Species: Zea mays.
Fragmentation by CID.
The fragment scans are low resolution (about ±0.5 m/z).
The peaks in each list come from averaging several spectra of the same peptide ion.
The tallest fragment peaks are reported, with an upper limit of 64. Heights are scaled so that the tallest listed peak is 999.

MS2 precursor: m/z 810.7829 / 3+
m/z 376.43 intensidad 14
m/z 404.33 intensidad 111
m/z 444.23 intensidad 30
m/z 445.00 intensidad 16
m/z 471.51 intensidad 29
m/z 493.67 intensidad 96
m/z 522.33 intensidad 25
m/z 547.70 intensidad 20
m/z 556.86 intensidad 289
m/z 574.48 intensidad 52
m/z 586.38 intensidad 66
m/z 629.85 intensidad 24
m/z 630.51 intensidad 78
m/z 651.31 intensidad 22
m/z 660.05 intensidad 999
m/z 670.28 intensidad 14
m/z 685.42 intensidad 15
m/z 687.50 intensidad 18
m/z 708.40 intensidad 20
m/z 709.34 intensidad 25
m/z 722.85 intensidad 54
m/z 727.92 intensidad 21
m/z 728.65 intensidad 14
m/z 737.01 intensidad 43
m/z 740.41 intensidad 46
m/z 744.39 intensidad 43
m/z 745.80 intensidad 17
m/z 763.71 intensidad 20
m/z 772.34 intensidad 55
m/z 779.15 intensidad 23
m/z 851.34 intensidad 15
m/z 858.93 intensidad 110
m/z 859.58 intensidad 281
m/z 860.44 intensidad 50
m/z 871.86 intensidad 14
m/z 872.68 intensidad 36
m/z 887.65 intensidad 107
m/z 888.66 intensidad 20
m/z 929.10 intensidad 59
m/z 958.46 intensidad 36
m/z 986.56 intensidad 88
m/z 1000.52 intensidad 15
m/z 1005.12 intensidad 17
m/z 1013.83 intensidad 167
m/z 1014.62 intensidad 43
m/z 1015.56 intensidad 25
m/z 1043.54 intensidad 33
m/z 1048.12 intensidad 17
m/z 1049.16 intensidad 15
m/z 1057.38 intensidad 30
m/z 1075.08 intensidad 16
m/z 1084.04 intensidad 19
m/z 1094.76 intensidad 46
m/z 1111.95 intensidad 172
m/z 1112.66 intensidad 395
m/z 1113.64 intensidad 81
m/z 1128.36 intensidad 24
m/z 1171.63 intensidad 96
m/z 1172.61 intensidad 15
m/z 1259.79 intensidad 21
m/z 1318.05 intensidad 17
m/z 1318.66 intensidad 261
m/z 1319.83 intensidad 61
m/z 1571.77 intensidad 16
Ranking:
#1 (+229.16)-AAVTPAFVGQFPGVN(+0.98)GLGISAAR 0.99
Molecular formula: C108[13C]4H177N28[15N]O31; Theoretical neutral mass: 2429.3270 Da; Residues whose order the peaks leave open: A1-V3, T4-A6, G16-L17, G18-I19, S20-R23
Labelled peaks: 404.33: y4 | 471.51: b3 | 556.86: y12++ | 574.48: y6 | 630.51: y13++ | 660.05: b11++ | 708.40: b12++ | 722.85: y15++ | 727.92: b13-H2O++ | 737.01: b13++ | 740.41: b6 | 744.39: y8 | 772.34: y16++ | 859.58: y9 | 860.44: y9 M+1 | 887.65: b7 | 888.66: b7 M+1 | 929.10: b17++ | 958.46: y10 | 986.56: b8 | 1013.83: b19++ | 1043.54: b9 | 1112.66: y12 | 1113.64: y12 M+1 | 1171.63: b10 | 1172.61: b10 M+1 | 1259.79: y13 | 1318.66: b11 | 1319.83: b11 M+1